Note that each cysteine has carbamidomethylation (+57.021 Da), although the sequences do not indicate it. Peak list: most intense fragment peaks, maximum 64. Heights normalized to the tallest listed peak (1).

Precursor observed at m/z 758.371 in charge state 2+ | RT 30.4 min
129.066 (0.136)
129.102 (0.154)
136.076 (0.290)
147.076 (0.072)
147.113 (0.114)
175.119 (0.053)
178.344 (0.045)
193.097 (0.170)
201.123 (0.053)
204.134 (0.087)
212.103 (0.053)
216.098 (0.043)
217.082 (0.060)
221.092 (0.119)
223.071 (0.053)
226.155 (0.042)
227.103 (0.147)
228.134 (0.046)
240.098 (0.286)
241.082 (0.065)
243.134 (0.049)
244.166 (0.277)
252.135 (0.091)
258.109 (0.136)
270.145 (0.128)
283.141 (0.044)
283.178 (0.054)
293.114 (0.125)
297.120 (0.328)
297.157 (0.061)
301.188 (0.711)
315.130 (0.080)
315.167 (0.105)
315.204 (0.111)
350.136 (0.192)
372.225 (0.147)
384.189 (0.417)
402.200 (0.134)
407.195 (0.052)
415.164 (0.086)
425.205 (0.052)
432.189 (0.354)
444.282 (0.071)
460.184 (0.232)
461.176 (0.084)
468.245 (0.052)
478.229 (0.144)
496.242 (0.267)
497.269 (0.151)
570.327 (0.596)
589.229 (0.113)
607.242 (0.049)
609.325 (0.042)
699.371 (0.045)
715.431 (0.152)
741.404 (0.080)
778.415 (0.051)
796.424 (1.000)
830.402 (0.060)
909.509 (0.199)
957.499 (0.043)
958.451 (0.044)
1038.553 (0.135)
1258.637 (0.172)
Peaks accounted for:
* 129.102 = y1-H2O
* 136.076 = imm. Y
* 147.113 = y1
* 193.097 = int GY-CO
* 204.134 = y2
* 221.092 = int GY
* 227.103 = int PE
* 240.098 = b2-H2O
* 241.082 = b2-NH3
* 243.134 = int EI
* 252.135 = int PTA-H2O
* 258.109 = b2
* 270.145 = int PTA
* 283.178 = y3-H2O
* 293.114 = int YE
* 297.120 = b3-H2O
* 301.188 = y3
* 315.130 = b3
* 350.136 = int GYE
* 372.225 = y4
* 425.205 = int PEPT
* 460.184 = b4-H2O
* 496.242 = int PEPTA
* 570.327 = y6
* 589.229 = b5-H2O
* 607.242 = b5
* 699.371 = y7
* 778.415 = y8-H2O
* 796.424 = y8
* 909.509 = y9
* 1038.553 = y10
* 1258.637 = y12
Best candidate: EQGYEIPEPTAPGK [0.99]
Mods: none | Chemical formula: C67H102N16O24 | Calculated mass: 1514.7253 Da | Bond coverage: 11 of 13 | Precursor neutral mass: 1514.727 Da | Order taken from the database: E1-Q2, P9-T10

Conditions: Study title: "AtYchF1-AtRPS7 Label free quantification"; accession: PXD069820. Sample from Arabidopsis thaliana. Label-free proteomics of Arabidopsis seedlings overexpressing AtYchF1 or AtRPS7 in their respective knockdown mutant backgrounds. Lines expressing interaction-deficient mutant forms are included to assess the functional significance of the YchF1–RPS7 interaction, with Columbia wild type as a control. Sample conditions: material: whole seedlings; time: 11 days old. Proteins were digested with trypsin. Note that the data were acquired on Orbitrap Fusion Lumos with HCD fragmentation.